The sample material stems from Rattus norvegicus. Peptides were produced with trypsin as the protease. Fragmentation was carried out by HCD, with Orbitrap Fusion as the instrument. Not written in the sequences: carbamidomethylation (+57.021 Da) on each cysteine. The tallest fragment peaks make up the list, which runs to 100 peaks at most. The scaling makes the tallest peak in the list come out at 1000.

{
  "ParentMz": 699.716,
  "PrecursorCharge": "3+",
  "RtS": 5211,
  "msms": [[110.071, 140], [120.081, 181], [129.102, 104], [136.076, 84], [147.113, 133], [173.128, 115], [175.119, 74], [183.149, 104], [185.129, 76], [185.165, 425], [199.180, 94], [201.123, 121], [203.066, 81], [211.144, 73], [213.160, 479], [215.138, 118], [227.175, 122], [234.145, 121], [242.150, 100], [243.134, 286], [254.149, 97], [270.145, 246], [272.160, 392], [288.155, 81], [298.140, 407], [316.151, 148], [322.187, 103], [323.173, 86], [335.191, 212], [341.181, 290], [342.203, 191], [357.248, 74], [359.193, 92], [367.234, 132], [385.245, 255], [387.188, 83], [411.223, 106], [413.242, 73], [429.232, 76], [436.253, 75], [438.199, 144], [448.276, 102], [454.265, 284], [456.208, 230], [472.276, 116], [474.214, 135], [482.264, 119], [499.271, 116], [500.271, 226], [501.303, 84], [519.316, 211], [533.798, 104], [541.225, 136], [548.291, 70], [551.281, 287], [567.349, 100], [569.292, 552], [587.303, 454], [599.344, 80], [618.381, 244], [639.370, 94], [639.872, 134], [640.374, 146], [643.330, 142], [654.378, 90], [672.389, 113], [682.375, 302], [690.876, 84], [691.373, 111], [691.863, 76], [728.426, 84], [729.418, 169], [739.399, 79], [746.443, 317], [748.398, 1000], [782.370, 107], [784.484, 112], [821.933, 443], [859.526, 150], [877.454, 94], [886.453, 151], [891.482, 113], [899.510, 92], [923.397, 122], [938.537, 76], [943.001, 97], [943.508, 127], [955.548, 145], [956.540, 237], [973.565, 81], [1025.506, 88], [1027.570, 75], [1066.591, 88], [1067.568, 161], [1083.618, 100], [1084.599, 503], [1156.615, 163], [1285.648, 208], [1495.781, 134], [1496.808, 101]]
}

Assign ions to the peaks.
y1 (175.119), y2 (322.187), y6 (784.484), y7 (899.510), y8 (1027.570), y9 (1156.615), y10 (1285.648), y10++ (643.330), y12 (1495.781), y12++ (748.398), y13++ (821.933), y14++ (886.453), y15++ (943.001), b2 (213.160), y12-H2O++ (739.399), y14-H2O++ (877.454), a2 (185.165), imm(H) (110.071), imm(F) (120.081), y15++ iso1 (943.508)

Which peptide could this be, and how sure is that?
VLIEFPIEEQDHLLVFR
Conf.: 0.99
Competing matches: none

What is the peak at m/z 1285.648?
The peak at m/z 1285.648 is assigned to y10, which represents the last 10 residues (EEQDHLLVFR), charge 1+.